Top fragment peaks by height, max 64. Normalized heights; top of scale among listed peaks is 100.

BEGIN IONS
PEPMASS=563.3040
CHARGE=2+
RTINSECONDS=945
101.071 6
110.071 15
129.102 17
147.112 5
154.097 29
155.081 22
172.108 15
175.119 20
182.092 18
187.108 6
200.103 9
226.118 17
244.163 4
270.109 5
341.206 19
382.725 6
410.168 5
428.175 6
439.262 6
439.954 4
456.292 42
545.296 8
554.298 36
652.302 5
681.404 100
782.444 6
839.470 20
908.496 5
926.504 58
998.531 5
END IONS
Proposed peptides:
  QASGTPQPALR | 99%
Modified residues: none
Elemental formula: C47H80N16O16
Calculated mass: 1124.5938 Da
Precursor mass error: -0.3 ppm
Cleavages seen: 6 of 10
From protein: Pleckstrin homology-like domain family B member 2 (PHLDB2, Q86SQ0)
Protein positions: 400-410
Taxon: Homo sapiens
Measured neutral mass: 1124.593 Da
Order taken from the database: Q1-A2, P6-Q7, P8-L10
Identified fragments: 101.071 = a1; 172.108 = a2; 175.119 = y1; 182.092 = b2-H2O; 200.103 = b2; 226.118 = internal PQ; 270.109 = b3-NH3; 341.206 = y6²⁺; 382.725 = y7-H2O²⁺; 428.175 = b5-NH3; 439.262 = y4-NH3; 456.292 = y4; 554.298 = parent-H2O²⁺; 652.302 = b7-H2O; 681.404 = y6; 782.444 = y7; 839.470 = y8; 908.496 = y9-H2O; 926.504 = y9

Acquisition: Source species: Homo sapiens. Sample conditions: material: cell lysate; extract: anti-vimentin immunoprecipitation. The digestion used trypsin. Fragmentation: HCD; instrument: Q Exactive HF.